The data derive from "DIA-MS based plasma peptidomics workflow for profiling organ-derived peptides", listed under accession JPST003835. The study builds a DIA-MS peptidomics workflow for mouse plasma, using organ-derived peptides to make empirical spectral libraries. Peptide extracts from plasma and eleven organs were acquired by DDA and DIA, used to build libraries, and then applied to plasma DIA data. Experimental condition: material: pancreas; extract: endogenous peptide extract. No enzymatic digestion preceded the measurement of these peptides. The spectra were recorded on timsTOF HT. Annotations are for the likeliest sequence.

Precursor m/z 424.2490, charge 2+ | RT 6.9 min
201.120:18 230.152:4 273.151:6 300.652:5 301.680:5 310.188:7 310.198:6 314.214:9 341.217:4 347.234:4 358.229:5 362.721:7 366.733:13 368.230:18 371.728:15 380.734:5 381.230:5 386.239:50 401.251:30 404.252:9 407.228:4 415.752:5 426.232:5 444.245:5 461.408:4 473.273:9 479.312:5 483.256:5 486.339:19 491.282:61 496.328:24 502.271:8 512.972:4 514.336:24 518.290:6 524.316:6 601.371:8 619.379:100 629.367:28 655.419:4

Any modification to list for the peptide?
Nope.

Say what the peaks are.
347.23: y3 | 404.25: y4 | 491.28: y5 | 619.38: y6 | 310.19: y6^2 | 366.73: y7^2 | 444.25: b4 | 629.37: b6 | 371.73: b7^2 | 386.24: y4-18 | 473.27: y5-18 | 601.37: y6-18 | 301.68: y6-17^2 | 426.23: b4-18 | 483.26: b5-18 | 362.72: b7-18^2 | 201.12: a2 | 401.25: internal-KSGK

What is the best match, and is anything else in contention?
DIKSGKLS (high)

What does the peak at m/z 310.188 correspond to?
Assignment for m/z 310.188: y6^2, i.e. the last 6 residues (KSGKLS), charge 2+.

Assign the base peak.
Peak at m/z 619.379, assigned y6: the last 6 residues (KSGKLS), charge 1+.

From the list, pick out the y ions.
y3, y4, y5, y6 and y7.

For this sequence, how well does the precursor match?
A theoretical m/z of 424.2478 puts the error at +2.8 ppm.